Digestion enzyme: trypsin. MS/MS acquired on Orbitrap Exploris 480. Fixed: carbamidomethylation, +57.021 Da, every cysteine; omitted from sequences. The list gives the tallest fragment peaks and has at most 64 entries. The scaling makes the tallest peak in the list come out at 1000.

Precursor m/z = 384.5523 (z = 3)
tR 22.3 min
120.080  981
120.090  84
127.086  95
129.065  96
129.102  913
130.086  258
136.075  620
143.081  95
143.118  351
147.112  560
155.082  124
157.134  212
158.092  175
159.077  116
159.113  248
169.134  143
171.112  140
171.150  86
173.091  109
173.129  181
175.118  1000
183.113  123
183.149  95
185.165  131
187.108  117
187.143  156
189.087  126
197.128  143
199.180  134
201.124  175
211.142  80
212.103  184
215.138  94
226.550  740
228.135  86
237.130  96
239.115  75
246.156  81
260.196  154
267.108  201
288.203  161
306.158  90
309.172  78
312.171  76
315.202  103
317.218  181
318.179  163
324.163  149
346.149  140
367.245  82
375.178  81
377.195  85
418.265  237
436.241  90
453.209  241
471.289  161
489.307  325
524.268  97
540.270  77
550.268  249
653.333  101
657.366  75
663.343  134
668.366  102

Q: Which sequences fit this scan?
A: SVHEPLATGIK - confident

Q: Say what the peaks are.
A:
129.102 → y1-H2O
147.112 → y1
489.307 → y5
130.086 → y1-NH3
550.268 → b5
159.113 → y3(2+)
453.209 → b4
418.265 → y4
317.218 → y3
201.124 → y4-NH3(2+)
471.289 → y5-H2O
260.196 → y2
324.163 → b3
663.343 → b6
187.108 → b2
306.158 → b3-H2O

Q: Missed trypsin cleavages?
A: None.

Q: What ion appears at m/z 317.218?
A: The peak at m/z 317.218 belongs to y3, i.e. the last 3 residues (GIK), charge 1+.

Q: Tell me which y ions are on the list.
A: y1, y2, y3, y4 and y5.